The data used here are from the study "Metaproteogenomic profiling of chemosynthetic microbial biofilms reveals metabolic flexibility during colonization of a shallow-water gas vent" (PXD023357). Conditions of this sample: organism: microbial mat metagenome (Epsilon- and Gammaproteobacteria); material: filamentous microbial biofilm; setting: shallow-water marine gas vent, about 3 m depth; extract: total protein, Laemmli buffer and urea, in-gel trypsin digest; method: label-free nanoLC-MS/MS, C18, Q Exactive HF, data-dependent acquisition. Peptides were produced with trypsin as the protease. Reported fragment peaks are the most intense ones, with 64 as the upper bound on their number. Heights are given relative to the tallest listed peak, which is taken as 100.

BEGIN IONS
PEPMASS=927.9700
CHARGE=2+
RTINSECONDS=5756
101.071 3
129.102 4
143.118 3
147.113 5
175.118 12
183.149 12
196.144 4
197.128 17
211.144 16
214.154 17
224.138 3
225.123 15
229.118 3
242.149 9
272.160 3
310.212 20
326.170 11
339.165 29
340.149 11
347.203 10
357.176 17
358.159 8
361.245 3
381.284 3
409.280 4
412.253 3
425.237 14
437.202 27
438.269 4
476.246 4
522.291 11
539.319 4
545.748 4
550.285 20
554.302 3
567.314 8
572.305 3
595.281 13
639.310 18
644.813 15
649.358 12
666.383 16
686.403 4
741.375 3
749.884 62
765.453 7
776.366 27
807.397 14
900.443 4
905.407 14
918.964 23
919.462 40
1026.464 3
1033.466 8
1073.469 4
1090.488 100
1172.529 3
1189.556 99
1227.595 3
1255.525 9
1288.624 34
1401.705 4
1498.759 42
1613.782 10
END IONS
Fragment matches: no assignments
Best hit: unknown
Precursor neutral mass: 1853.925 Da